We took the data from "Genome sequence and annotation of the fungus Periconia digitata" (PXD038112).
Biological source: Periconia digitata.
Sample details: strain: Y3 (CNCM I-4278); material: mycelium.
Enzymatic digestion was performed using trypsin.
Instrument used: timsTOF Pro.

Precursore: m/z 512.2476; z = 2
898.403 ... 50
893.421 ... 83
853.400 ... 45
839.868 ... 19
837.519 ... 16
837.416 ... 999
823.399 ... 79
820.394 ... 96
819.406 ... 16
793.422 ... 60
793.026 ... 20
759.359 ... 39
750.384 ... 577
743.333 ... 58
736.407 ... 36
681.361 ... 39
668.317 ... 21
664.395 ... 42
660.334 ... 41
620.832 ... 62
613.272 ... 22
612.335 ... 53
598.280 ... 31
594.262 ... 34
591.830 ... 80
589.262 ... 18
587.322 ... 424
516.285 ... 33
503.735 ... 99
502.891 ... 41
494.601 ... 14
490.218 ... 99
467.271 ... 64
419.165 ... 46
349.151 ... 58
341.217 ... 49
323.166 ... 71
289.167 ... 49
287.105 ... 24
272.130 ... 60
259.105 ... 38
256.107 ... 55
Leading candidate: WSYANLNR
ID confidence: 0.99
Mods: none | Formula: C46H66N14O13 | Precursor error: -12.4 ppm | Intensity explained: 64% | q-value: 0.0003 | Residues whose order the peaks leave open: N5-R8
Peaks accounted for: y7 837.416, y6 750.384, y5 587.322, precursor-NH3²⁺ 503.735, y7-NH3 820.394, y2-NH3 272.130, internal-YAN 349.151, b2-H2O 256.107, b3-H2O 419.165, y4 516.285, y7-H2O 819.406